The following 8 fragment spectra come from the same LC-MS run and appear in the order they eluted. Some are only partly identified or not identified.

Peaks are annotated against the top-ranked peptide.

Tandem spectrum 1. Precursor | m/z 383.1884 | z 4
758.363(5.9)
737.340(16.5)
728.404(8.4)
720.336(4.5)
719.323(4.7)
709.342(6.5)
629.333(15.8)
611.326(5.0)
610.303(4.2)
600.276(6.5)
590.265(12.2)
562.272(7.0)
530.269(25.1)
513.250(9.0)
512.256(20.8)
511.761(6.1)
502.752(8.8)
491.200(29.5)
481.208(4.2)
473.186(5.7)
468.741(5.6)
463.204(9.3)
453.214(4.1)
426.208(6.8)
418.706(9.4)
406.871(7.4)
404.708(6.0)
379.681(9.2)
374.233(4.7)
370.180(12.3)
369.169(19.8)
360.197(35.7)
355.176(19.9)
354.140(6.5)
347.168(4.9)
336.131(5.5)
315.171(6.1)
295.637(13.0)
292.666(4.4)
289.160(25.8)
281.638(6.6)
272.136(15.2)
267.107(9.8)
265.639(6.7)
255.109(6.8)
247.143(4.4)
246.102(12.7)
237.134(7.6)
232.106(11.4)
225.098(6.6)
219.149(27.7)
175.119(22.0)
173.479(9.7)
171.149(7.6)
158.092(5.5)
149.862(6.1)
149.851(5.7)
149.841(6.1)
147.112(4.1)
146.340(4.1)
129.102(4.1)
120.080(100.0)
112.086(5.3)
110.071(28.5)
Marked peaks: y1 +R (175.119); y2 +N (289.160); y3 +A (360.197); y6(2+) +VSM(+15.99) (347.168); b2 +FV (247.143); b4 +HE (513.250); b5 +S (600.276); b6 +H (737.340); b6(2+) (369.169); b7(2+) +V (418.706); b9(2+) +VS (511.761); y1-NH3 (158.092); y2-NH3 (272.136); y5-CH4SO (530.269); y6-CH4SO (629.333); y6-CH4SO(2+) (315.171); y7-CH4SO (728.404); b6-H2O (719.323); b9-H2O(2+) (502.752); a2 (219.149); a6 (709.342); SH internal (225.098); VH internal (237.134); HE internal (267.107); HES-H2O internal (336.131); HES internal (354.140); HESH internal (491.200); imm H (110.071); imm R-NH3 (112.086); imm F (120.080)
Putative IDs:
1. FVHESHVVSM(+15.99)ANR selected as M+1 [very strong]

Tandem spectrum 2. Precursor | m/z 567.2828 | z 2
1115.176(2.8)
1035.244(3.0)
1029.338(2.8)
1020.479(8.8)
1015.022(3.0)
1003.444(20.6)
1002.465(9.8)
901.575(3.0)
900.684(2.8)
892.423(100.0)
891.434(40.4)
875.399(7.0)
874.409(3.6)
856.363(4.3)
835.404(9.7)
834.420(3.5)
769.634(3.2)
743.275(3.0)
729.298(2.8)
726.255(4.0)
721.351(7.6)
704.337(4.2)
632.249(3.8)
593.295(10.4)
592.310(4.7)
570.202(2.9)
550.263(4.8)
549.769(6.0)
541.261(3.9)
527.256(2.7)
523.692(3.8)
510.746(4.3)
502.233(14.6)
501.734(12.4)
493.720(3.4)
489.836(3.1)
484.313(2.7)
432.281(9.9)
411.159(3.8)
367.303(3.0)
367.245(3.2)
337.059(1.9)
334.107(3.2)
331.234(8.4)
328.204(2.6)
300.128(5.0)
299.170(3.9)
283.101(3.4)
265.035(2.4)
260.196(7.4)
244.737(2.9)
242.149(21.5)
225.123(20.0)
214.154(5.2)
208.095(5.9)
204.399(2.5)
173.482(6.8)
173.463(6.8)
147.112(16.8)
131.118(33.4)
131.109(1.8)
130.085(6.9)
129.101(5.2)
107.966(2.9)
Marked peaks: y1 +K (147.112); y2 +L (260.196); y3 +A (331.234); y4 +T (432.281); y5 +C(+57.02) (592.310); y6 +Q(+0.98) (721.351); y7 +N (835.404); y8 +G (892.423); y9 +Q (1020.479); y9(2+) (510.746); b2 +LQ (242.149); b3 +G (299.170); y1-H2O (129.101); y1-NH3 (130.085); y6-NH3 (704.337); y8-H2O (874.409); y8-NH3 (875.399); y9-H2O (1002.465); y9-NH3 (1003.444); y9-H2O(2+) (501.734); y9-NH3(2+) (502.233); b2-NH3 (225.123); b8-H2O (856.363); a2 (214.154); QGN internal (300.128)
Putative IDs:
1. LQGNQ(+0.98)C(+57.02)TALK [very strong]

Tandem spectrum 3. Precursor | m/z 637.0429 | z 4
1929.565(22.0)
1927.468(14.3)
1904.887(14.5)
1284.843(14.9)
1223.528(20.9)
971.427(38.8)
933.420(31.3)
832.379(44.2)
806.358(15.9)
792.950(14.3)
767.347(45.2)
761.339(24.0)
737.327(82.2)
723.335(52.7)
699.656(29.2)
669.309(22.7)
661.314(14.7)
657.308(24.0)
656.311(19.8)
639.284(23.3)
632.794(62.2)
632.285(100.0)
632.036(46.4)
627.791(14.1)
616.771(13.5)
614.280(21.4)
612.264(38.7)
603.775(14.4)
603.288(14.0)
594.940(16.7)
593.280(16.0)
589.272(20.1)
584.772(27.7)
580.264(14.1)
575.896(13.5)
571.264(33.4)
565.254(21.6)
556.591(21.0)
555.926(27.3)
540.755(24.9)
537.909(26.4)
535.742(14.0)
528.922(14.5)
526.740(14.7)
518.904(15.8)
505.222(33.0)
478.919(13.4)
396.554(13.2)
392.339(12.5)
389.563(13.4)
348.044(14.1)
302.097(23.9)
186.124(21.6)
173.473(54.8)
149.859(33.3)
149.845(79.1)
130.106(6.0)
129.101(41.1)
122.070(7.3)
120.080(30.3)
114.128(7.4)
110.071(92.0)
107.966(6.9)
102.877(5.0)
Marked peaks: y16(2+) (832.379); b11(2+) (632.285); y1-H2O (129.101); y9-H2O (933.420); imm F (120.080); y1-H2O iso1 (130.106)
Putative IDs:
1. KC(+57.02)FDTQTVPGELGC(+57.02)PVGYTDGDK selected as M+1 [very weak]

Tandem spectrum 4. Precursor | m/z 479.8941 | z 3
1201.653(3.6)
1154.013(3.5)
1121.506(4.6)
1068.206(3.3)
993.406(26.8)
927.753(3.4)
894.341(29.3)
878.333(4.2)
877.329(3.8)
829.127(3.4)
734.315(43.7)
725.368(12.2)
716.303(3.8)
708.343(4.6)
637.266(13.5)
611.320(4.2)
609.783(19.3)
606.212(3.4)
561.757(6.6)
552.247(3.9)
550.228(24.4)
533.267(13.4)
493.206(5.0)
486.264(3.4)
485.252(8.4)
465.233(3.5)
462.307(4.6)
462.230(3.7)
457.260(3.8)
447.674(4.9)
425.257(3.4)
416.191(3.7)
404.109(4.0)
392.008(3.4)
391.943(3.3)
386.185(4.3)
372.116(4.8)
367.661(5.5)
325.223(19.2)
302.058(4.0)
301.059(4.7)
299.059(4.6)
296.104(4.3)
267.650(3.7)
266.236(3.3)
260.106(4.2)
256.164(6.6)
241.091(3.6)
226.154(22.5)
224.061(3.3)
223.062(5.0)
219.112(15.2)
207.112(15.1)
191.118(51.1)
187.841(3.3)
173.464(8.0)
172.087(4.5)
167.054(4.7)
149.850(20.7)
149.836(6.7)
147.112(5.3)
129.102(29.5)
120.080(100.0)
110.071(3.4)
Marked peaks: y1 +K (147.112); y4 +GC(+57.02)E (493.206); y5 +G (550.228); y6 +S (637.266); y7 +P (734.315); y7(2+) (367.661); y8 +C(+57.02) (894.341); y8(2+) (447.674); y9 +V (993.406); y10 +K (1121.506); y11(2+) +P (609.783); b2 +FA (219.112); y1-H2O (129.102); y7-H2O (716.303); y10-H2O(2+) (552.247); a2 (191.118); PK internal (226.154); VC(+57.02) internal (260.106); PKV internal (325.223); PKVC(+57.02) internal (485.252); imm F (120.080)
Putative IDs:
1. FAPKVC(+57.02)PSGGC(+57.02)EK selected as M+1 [very strong]

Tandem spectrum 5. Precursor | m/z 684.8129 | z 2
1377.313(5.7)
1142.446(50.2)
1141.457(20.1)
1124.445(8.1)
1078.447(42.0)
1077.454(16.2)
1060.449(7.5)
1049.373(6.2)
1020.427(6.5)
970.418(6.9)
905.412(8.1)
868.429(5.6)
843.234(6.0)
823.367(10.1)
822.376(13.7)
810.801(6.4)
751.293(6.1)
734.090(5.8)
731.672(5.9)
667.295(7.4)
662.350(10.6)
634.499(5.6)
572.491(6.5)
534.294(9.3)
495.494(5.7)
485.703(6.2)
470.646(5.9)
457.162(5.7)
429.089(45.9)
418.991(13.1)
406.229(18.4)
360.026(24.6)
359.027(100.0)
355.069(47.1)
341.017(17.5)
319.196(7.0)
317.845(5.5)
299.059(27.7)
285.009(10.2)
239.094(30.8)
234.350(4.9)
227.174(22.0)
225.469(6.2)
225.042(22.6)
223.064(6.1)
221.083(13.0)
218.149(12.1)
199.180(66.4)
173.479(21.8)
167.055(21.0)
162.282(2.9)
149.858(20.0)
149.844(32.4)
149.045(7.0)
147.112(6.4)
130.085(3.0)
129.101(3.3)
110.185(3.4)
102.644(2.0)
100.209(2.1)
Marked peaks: y1 +K (147.112); y2 +A (218.149); y3 +T (319.196); y4 +S (406.229); y6 +QQ (662.350); y7 +C(+57.02) (822.376); y10 +GDM(+15.99) (1141.457); b2 +LL (227.174); y1-H2O (129.101); y1-NH3 (130.085); y8-CH4SO (905.412); y10-CH4SO (1077.454); a2 (199.180)
Putative IDs:
1. LLGDM(+15.99)C(+57.02)QQSTAK selected as M+1 [very weak]
2. LLGDM(+15.99)C(+57.02)Q(+0.98)QSTAK [very weak]
A deamidated peptide is hard to tell from a heavier isotope of the unmodified one.

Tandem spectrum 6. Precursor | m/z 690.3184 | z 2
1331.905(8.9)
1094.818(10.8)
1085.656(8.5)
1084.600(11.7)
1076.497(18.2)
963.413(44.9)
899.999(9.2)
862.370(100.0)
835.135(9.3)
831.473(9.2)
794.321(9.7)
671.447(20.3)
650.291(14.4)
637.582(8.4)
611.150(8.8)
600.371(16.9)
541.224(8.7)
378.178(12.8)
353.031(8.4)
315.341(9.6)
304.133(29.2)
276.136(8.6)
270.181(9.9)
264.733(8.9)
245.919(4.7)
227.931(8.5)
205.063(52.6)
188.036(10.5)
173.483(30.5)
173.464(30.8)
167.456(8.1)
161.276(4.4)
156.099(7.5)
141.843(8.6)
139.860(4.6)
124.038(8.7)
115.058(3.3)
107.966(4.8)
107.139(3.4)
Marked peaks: y3 +C(+57.02)AK (378.178); y6 +GSQ (650.291); y8 +PD (862.370); y9 +T (963.413); y10 +L (1076.497); b2 +GM(+15.99) (205.063); b3 +V (304.133); a3 (276.136)
Putative IDs:
1. GM(+15.99)VLTPDGSQC(+57.02)AK [very strong]

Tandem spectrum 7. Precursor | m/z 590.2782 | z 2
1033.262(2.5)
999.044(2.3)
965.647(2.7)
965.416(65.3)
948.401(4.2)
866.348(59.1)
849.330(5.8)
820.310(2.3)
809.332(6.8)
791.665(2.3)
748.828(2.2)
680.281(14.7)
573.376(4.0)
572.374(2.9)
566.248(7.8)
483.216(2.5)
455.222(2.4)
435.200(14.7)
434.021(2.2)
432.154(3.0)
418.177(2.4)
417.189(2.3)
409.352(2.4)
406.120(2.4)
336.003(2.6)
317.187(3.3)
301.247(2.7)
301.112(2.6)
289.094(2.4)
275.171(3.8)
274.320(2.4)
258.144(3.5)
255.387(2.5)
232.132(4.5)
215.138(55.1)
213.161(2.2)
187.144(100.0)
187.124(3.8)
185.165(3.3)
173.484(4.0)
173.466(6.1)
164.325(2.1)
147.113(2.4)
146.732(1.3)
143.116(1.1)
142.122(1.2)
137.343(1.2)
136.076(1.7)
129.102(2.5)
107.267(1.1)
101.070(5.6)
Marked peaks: y1 +K (147.113); y2 +Q (275.171); y3 +C(+57.02) (435.200); y4 +M (566.248); y5 +N (680.281); y6 +E (809.332); y7 +G (866.348); y8 +V (965.416); y8(2+) (483.216); b2 +TL (215.138); y1-H2O (129.102); y2-NH3 (258.144); y3-H2O (417.189); y3-NH3 (418.177); y7-NH3 (849.330); y8-NH3 (948.401); a2 (187.144); LV-CO internal (185.165); LV internal (213.161); C(+57.02)Q internal (289.094); GEN internal (301.112); NMC(+57.02) internal (406.120); GENM internal (432.154); imm Q (101.070)
Putative IDs:
1. TLVGENMC(+57.02)QK [very strong]

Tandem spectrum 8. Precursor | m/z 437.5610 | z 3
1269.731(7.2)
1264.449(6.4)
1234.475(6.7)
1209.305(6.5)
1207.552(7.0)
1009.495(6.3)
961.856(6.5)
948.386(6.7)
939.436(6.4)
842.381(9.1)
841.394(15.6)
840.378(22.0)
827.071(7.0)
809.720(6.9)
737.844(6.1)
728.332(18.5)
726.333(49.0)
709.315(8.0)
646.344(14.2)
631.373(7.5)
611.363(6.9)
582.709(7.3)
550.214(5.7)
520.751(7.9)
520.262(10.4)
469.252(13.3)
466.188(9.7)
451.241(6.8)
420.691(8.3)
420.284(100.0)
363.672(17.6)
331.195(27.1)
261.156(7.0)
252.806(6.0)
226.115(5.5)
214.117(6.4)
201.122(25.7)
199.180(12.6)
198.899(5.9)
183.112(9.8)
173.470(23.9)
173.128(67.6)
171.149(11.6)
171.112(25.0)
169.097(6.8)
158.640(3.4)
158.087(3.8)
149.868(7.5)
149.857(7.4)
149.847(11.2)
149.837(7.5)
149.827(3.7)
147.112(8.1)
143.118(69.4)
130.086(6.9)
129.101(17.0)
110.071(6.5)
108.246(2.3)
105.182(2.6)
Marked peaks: y1 +K (147.112); y2 +N (261.156); y4 +HA (469.252); y6 +PC(+57.02) (726.333); y6(2+) (363.672); y7 +N (840.378); y7(2+) (420.691); y8 +V (939.436); y9(2+) +T (520.751); b2 +GL (171.112); y1-H2O (129.101); y1-NH3 (130.086); y3-NH3(2+) (158.087); y4-H2O (451.241); y6-NH3 (709.315); a2 (143.118); PC(+57.02)HA internal (466.188); imm H (110.071)
Putative IDs:
1. GLVTVNPC(+57.02)HANK selected as M+1 [very strong]

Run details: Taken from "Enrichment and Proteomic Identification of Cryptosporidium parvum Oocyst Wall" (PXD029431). Organism of origin: Cryptosporidium parvum. Oocyst walls purified after excystation (taurocholate/trypsin) on 70% Percoll; freeze-thaw, SDS/urea lysis, sonication; DTT/IAA, trypsin digestion; HPLC fractionation; nanoLC-MS/MS on Orbitrap (Q Exactive Plus), label-free, MaxQuant search. Recorded for this sample: strain: IId (subtype A19G1); material: oocyst wall (after excystation); extract: SDS/urea lysate, tryptic peptides. Proteins were subjected to digestion with trypsin. Precursors were fragmented using HCD.